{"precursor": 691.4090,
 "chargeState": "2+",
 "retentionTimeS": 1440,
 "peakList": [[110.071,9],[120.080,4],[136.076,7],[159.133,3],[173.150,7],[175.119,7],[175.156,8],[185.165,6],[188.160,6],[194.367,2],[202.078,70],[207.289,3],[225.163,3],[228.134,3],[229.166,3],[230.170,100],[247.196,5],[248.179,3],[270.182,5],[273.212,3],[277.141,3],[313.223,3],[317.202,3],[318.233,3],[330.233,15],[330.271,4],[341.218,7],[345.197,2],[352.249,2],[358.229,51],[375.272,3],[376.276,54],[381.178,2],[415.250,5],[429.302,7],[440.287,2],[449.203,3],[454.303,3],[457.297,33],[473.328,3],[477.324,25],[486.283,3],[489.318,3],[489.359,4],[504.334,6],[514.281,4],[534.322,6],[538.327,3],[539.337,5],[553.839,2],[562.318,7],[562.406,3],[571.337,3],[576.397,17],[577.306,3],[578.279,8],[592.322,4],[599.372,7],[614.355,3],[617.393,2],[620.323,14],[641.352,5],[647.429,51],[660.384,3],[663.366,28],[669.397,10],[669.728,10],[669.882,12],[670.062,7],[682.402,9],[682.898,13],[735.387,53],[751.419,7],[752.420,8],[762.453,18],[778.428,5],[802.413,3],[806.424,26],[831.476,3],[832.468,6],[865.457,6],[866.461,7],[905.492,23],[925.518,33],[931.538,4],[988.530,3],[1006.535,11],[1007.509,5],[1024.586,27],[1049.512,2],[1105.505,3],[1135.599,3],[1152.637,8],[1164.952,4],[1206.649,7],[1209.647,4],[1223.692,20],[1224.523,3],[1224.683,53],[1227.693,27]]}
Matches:
#1 (tmt)-QVYDAVTK(tmt)	99%
Formula: C57[13C]8H106N12[15N]2O18; Mass error: +1.1 ppm; Explained intensity: 52%; Cleavages seen: 7 of 7; Order not fixed by the main ion series: none
Assigned peaks: 136.076 (immonium Y), 230.170 (cleaved tag), 330.233 (a1), 358.229 (b1), 376.276 (y1), 429.302 (a2), 449.203 (VYDA internal), 457.297 (b2), 477.324 (y2), 576.397 (y3), 647.429 (y4), 682.402 (p-H2O²⁺), 682.898 (p-NH3²⁺), 735.387 (b4), 762.453 (y5), 778.428 (a5), 806.424 (b5), 905.492 (b6), 925.518 (y6), 988.530 (b7-H2O), 1006.535 (b7), 1024.586 (y7)

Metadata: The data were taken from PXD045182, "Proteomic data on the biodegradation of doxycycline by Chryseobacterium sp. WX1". Sample organism: Chryseobacterium sp. P567. The sample: strain: WX1; material: cells; time: 24 h; medium: doxycycline degradation medium. The proteins underwent trypsin digestion. The spectra come from Orbitrap Exploris 480, and fragmentation was by HCD.